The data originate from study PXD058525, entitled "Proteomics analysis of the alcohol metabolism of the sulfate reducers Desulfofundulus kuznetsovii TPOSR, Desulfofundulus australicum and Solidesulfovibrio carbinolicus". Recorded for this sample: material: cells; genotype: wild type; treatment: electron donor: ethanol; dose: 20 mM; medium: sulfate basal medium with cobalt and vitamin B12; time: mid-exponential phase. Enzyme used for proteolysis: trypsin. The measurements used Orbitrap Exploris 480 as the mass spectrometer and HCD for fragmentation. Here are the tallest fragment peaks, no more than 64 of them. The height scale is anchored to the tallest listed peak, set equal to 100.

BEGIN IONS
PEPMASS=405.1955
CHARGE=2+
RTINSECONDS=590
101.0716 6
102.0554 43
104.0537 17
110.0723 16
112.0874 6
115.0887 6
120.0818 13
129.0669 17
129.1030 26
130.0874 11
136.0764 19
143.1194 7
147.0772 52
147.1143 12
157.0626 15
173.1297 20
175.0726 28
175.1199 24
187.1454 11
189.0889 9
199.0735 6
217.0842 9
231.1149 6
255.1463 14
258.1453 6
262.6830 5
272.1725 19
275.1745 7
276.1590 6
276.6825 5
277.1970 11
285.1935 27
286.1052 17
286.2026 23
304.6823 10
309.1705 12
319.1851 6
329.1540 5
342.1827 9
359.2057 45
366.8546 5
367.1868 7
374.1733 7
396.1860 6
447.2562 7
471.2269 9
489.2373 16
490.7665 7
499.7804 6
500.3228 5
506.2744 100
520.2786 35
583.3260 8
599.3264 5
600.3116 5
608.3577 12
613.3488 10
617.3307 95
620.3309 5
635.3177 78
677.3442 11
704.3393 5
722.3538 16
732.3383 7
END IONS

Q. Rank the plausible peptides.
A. SSEFSPR [99%]

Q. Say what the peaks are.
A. y4 = 506.2744, y5 = 635.3177, a2 = 147.0772, y3 = 359.2057, imm E = 102.0554, b2 = 175.0726, y1 = 175.1199, y2 = 272.1725, b3-H2O = 286.1052, y6 = 722.3538, b2-H2O = 157.0626, y2-NH3 = 255.1463, imm F = 120.0818, int. SE = 217.0842, int. SE-CO = 189.0889, y3-NH3 = 342.1827, int. SE-H2O = 199.0735, parent-H2O++ = 396.1860, imm R-NH3 = 112.0874, y6-H2O = 704.3393

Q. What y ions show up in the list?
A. y1, y2, y3, y4, y5 and y6.

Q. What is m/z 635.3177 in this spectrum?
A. The m/z 635.3177 peak is y5, meaning the last 5 residues (EFSPR), charge 1+.